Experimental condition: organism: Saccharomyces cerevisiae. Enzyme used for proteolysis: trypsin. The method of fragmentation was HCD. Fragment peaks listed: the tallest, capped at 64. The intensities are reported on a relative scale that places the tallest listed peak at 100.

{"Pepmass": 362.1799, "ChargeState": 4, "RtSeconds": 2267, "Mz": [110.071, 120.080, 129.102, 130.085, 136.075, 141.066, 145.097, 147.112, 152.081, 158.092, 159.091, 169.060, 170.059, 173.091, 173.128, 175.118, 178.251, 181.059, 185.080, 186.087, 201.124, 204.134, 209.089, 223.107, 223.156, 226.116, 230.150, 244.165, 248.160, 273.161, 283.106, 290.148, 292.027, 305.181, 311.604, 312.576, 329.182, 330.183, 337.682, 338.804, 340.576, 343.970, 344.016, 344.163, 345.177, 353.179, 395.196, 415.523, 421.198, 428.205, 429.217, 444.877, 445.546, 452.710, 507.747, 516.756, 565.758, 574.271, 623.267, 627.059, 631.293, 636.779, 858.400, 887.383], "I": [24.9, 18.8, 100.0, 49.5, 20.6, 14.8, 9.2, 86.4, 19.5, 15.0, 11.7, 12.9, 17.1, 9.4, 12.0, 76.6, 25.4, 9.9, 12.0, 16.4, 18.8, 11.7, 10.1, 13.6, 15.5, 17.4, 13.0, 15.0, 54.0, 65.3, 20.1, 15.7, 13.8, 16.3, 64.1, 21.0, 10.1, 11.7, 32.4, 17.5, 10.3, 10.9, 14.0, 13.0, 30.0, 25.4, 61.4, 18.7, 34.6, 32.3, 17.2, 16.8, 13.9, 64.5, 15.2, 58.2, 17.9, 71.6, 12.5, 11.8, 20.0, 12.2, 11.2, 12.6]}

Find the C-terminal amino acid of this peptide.
Arginine [R].

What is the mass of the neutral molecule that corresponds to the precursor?
Using (m/z − 1.00728) × 4, the mass is 1444.690 Da.

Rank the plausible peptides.
1) IANDKDDEVRDR - 0.99

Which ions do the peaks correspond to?
175.12: y1+ | 290.15: y2+ | 273.16: y4++ | 337.68: y5++ | 395.20: y6++ | 452.71: y7++ | 516.76: y8++ | 574.27: y9++ | 631.29: y10++ | 421.20: y10+++ | 444.88: y11+++ | 158.09: y1-NH3+ | 429.22: y3-NH3+ | 887.38: y7-NH3+ | 507.75: y8-H2O++ | 565.76: y9-NH3++

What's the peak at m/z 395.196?
That's y6++ at m/z 395.196, in other words the last 6 residues (DEVRDR), charge 2+.

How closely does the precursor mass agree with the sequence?
Computed m/z 362.1799, giving -0.1 ppm error.

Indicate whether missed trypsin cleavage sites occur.
Count: 2. Location: after K5 and R10.

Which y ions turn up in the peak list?
y1, y2, y4, y5, y6, y7, y8, y9, y10 and y11.